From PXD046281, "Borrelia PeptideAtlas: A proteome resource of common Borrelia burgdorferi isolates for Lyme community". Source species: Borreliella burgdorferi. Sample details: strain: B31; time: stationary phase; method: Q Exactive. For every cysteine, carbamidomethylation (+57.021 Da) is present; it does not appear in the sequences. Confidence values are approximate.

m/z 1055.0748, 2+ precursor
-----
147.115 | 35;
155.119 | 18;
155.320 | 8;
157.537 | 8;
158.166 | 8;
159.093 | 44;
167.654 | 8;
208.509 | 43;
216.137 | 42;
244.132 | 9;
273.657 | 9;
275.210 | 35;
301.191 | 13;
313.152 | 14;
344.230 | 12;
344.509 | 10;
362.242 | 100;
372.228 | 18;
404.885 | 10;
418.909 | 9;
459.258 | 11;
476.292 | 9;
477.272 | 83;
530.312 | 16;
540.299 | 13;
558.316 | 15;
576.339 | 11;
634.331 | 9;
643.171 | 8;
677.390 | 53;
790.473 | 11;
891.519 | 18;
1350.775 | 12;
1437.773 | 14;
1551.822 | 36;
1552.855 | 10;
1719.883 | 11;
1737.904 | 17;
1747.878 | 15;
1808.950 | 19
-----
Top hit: KTAAWNSGTSTLTITVN[Deamidated]SKK
Reliability: 99%
Mods: deamidation on N17
Molecular formula: C91H153N25O32
Order taken from the database: K1-A3, G8-L12
Fragment assignments:
* 147.115 = y1 +K
* 275.210 = y2 +K
* 362.242 = y3 +S
* 477.272 = y4 +N[Deamidated]
* 576.339 = y5 +V
* 677.390 = y6 +T
* 790.473 = y7 +I
* 891.519 = y8 +T
* 1350.775 = y13
* 1437.773 = y14 +S
* 1551.822 = y15 +N
* 1737.904 = y16 +W
* 1808.950 = y17 +A
* 301.191 = b3 +KTA
* 372.228 = b4 +A
* 558.316 = b5 +W
* 1747.878 = b17
* 344.230 = y3-18
* 459.258 = y4-18
* 1719.883 = y16-18
* 540.299 = b5-18
* 530.312 = a5
* 216.137 = internal SK
* 244.132 = internal TAA
* 159.093 = imm(W)